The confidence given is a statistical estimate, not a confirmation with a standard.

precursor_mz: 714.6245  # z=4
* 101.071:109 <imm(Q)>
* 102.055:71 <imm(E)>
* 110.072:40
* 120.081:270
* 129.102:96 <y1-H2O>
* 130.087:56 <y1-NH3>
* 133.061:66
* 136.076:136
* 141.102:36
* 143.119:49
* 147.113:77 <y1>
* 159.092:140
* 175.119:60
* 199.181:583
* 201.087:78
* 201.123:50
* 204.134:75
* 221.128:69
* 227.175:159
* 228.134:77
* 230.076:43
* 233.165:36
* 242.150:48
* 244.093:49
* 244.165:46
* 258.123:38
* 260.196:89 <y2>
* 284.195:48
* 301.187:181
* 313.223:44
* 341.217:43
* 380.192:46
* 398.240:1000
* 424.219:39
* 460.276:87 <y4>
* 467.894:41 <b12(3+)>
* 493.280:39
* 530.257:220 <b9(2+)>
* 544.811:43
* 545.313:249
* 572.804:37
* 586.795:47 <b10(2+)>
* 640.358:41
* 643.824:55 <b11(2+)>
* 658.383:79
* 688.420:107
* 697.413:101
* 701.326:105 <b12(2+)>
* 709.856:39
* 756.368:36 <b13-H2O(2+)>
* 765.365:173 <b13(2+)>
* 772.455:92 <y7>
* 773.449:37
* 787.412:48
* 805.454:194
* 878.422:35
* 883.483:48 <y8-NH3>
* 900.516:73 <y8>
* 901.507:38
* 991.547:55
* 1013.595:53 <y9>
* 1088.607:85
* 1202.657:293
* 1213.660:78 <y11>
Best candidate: (cam)-RKLEGDSTDLNDQIAELQAQIAELK
Estimated confidence: long shot
Could also be: RKLE(cam)GDSTDLNDQIAELQAQIAELK (long shot); RK(cam)LEGDSTDLNDQIAELQAQIAELK (long shot); RKLEGDSTD(cam)LNDQIAELQAQIAELK (long shot)
Positional isomers that this scan does not fully resolve.
Measured neutral mass: 2854.469 Da

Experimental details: The proteins were cleaved with trypsin. The instrument was Q Exactive HF, and the fragmentation method was HCD.